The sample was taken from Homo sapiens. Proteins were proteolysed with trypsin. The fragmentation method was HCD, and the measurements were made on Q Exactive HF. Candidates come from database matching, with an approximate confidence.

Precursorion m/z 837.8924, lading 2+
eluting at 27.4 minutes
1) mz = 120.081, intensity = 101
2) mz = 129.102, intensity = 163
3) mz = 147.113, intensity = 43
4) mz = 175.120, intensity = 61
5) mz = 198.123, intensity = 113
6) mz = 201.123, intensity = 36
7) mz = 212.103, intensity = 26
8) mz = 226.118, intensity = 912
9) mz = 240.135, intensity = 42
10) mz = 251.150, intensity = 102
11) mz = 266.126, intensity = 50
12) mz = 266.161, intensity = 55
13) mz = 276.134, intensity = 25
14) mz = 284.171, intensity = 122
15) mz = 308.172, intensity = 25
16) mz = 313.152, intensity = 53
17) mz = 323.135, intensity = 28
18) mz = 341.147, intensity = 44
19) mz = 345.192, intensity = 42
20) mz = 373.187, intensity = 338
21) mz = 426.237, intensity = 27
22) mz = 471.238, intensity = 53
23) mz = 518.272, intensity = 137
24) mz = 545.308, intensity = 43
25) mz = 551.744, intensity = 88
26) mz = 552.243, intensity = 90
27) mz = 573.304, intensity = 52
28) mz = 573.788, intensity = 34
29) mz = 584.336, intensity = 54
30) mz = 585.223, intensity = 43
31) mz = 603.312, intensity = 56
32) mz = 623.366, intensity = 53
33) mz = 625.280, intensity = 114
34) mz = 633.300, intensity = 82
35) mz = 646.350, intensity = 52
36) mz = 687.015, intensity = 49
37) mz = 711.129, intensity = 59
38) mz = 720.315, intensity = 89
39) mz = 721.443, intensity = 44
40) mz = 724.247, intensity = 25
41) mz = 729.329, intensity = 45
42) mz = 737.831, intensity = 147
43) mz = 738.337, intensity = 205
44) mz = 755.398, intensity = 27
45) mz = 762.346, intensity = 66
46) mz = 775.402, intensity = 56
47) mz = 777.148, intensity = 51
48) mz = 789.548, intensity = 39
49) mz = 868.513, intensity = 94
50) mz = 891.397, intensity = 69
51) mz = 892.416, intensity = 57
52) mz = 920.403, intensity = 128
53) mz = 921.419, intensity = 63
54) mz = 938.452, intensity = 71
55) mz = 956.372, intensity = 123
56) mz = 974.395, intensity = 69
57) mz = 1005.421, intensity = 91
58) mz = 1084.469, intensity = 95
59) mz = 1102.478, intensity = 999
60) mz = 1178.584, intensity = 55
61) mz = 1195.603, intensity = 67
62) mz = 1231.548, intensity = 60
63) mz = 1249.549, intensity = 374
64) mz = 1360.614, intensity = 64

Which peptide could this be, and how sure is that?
{"LSPQFPNEEDSFHK": "99%"}

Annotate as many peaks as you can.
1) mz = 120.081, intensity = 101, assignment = imm F
2) mz = 129.102, intensity = 163, assignment = y1-H2O
3) mz = 147.113, intensity = 43, assignment = y1
4) mz = 175.120, intensity = 61, assignment = ?
5) mz = 198.123, intensity = 113, assignment = PQ-CO internal
6) mz = 201.123, intensity = 36, assignment = b2
7) mz = 212.103, intensity = 26, assignment = PN internal
8) mz = 226.118, intensity = 912, assignment = PQ internal
9) mz = 240.135, intensity = 42, assignment = ?
10) mz = 251.150, intensity = 102, assignment = ?
11) mz = 266.126, intensity = 50, assignment = ?
12) mz = 266.161, intensity = 55, assignment = y2-H2O
13) mz = 276.134, intensity = 25, assignment = QF internal
14) mz = 284.171, intensity = 122, assignment = y2
15) mz = 308.172, intensity = 25, assignment = ?
16) mz = 313.152, intensity = 53, assignment = SPQ internal
17) mz = 323.135, intensity = 28, assignment = PNE-H2O internal
18) mz = 341.147, intensity = 44, assignment = PNE internal
19) mz = 345.192, intensity = 42, assignment = ?
20) mz = 373.187, intensity = 338, assignment = PQF internal
21) mz = 426.237, intensity = 27, assignment = b4
22) mz = 471.238, intensity = 53, assignment = ?
23) mz = 518.272, intensity = 137, assignment = y4
24) mz = 545.308, intensity = 43, assignment = a5
25) mz = 551.744, intensity = 88, assignment = y9 2+
26) mz = 552.243, intensity = 90, assignment = y9 2+ M+1
27) mz = 573.304, intensity = 52, assignment = b5
28) mz = 573.788, intensity = 34, assignment = ?
29) mz = 584.336, intensity = 54, assignment = ?
30) mz = 585.223, intensity = 43, assignment = ?
31) mz = 603.312, intensity = 56, assignment = ?
32) mz = 623.366, intensity = 53, assignment = ?
33) mz = 625.280, intensity = 114, assignment = y10 2+
34) mz = 633.300, intensity = 82, assignment = y5
35) mz = 646.350, intensity = 52, assignment = ?
36) mz = 687.015, intensity = 49, assignment = ?
37) mz = 711.129, intensity = 59, assignment = ?
38) mz = 720.315, intensity = 89, assignment = ?
39) mz = 721.443, intensity = 44, assignment = ?
40) mz = 724.247, intensity = 25, assignment = ?
41) mz = 729.329, intensity = 45, assignment = y12-NH3 2+
42) mz = 737.831, intensity = 147, assignment = y12 2+
43) mz = 738.337, intensity = 205, assignment = y12 2+ M+1
44) mz = 755.398, intensity = 27, assignment = ?
45) mz = 762.346, intensity = 66, assignment = y6
46) mz = 775.402, intensity = 56, assignment = ?
47) mz = 777.148, intensity = 51, assignment = ?
48) mz = 789.548, intensity = 39, assignment = ?
49) mz = 868.513, intensity = 94, assignment = ?
50) mz = 891.397, intensity = 69, assignment = y7
51) mz = 892.416, intensity = 57, assignment = ?
52) mz = 920.403, intensity = 128, assignment = ?
53) mz = 921.419, intensity = 63, assignment = ?
54) mz = 938.452, intensity = 71, assignment = ?
55) mz = 956.372, intensity = 123, assignment = ?
56) mz = 974.395, intensity = 69, assignment = ?
57) mz = 1005.421, intensity = 91, assignment = y8
58) mz = 1084.469, intensity = 95, assignment = y9-H2O
59) mz = 1102.478, intensity = 999, assignment = y9
60) mz = 1178.584, intensity = 55, assignment = ?
61) mz = 1195.603, intensity = 67, assignment = ?
62) mz = 1231.548, intensity = 60, assignment = y10-H2O
63) mz = 1249.549, intensity = 374, assignment = y10
64) mz = 1360.614, intensity = 64, assignment = ?

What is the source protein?
Translation initiation factor eIF2B subunit beta (EIF2B2, P49770), residues 274 to 287.

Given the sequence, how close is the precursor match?
A theoretical m/z of 837.8916 puts the error at +1.0 ppm.